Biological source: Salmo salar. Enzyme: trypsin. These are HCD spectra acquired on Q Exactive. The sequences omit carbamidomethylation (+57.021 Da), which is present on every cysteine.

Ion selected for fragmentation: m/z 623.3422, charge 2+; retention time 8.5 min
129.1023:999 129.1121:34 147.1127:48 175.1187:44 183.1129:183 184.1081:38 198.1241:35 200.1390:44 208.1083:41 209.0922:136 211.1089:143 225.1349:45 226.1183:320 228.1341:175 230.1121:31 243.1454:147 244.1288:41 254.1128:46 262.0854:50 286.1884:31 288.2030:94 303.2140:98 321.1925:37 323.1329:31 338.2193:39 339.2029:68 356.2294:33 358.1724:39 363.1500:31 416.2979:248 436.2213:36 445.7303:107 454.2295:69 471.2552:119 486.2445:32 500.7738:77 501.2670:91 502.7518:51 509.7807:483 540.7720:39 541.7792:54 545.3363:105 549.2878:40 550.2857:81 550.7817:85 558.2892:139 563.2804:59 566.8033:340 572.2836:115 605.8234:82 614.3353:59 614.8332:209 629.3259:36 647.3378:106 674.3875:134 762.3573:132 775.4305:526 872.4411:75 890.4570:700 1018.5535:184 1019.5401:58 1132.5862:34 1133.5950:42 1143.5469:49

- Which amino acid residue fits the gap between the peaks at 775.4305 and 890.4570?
  They sit 115.0265 apart, and that matches aspartate (D) (residue mass 115.0269).

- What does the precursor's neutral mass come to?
  Neutral mass: 1244.670 Da; formula: (m/z − 1.00728) × 2.

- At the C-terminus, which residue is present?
  Lysine, symbol K.

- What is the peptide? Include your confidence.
  LNKDTEEIRK
Match confidence: 99%

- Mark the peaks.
  y1-H2O = 129.1023; imm(R) = 129.1121; y1 = 147.1127; a2 = 200.1390; b2-NH3 = 211.1089; b2 = 228.1341; internal NK = 243.1454; internal KD = 244.1288; y2-NH3 = 286.1884; y2 = 303.2140; b3-H2O = 338.2193; b3-NH3 = 339.2029; b3 = 356.2294; internal NKD = 358.1724; y3 = 416.2979; y7²⁺ = 445.7303; b4-NH3 = 454.2295; b4 = 471.2552; y8-H2O²⁺ = 500.7738; y8-NH3²⁺ = 501.2670; y8²⁺ = 509.7807; b9-NH3²⁺ = 541.7792; y4 = 545.3363; b9²⁺ = 550.2857; y9-NH3²⁺ = 558.2892; y9²⁺ = 566.8033; precursor-H2O²⁺ = 614.3353; precursor-NH3²⁺ = 614.8332; y5 = 674.3875; y6 = 775.4305; y7-H2O = 872.4411; y7 = 890.4570; y8 = 1018.5535; y9 = 1132.5862; y9 isotope = 1133.5950

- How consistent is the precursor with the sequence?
  The m/z should be 623.3435 in theory, so the error is -2.1 ppm.

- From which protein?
  Apolipoprotein Eb (LOC106605689, A0A1S3RXT3), residues 194 to 203.